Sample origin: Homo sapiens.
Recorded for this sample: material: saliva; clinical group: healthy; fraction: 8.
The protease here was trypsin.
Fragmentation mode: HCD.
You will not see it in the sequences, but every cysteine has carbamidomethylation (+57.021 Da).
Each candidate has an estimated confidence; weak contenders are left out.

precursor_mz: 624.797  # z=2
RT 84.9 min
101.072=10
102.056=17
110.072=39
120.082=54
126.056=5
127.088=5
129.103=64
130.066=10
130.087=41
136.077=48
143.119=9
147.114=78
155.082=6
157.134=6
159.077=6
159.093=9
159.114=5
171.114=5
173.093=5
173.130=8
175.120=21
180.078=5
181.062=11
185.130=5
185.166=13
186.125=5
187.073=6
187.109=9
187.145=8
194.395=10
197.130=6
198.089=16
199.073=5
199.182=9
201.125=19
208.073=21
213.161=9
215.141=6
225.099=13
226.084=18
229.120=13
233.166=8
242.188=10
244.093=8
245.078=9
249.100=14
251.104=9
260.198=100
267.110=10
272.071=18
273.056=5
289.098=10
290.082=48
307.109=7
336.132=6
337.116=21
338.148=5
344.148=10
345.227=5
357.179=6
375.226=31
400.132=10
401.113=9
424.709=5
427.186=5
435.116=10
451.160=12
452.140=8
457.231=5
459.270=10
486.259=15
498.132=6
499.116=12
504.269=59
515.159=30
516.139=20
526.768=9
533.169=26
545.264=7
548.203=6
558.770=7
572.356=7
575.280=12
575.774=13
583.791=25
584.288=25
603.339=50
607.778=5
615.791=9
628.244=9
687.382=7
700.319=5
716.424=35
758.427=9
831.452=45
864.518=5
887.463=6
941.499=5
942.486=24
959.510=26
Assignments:
  147.114 y(1) +K
  260.198 y(2) +L
  375.226 y(3) +D
  504.269 y(4) +E
  603.339 y(5) +V
  716.424 y(6) +L
  831.452 y(7) +D
  959.510 y(8) +Q
  290.082 b(2) +(+43.01)-N(+0.98)M
  533.169 b(4) +QD
  129.103 y(1)-H2O
  130.087 y(1)-NH3
  242.188 y(2)-H2O
  486.259 y(4)-H2O
  941.499 y(8)-H2O
  942.486 y(8)-NH3
  272.071 b(2)-H2O
  273.056 b(2)-NH3
  400.132 b(3)-H2O
  401.113 b(3)-NH3
  515.159 b(4)-H2O
  516.139 b(4)-NH3
  628.244 b(5)-H2O
  615.791 prec-H2O²⁺
  185.166 internal LV-CO
  201.125 internal DL-CO
  213.161 internal LV
  229.120 internal DL
  244.093 internal QD
  245.078 internal ED
  344.148 internal VED
  357.179 internal QDL
  457.231 internal DLVE
  101.072 immonium Q
  102.056 immonium E
Leading candidate: (+43.01)-N(+0.98)MQDLVEDLK
Match confidence: firm
Molecular formula: C51H85N13O21S
Monoisotopic mass: 1247.5704 Da
Explained intensity: 56%
Cleavages seen: 8 of 9
Observed mass: 1247.579 Da
Stretches of unproven order: N1-M2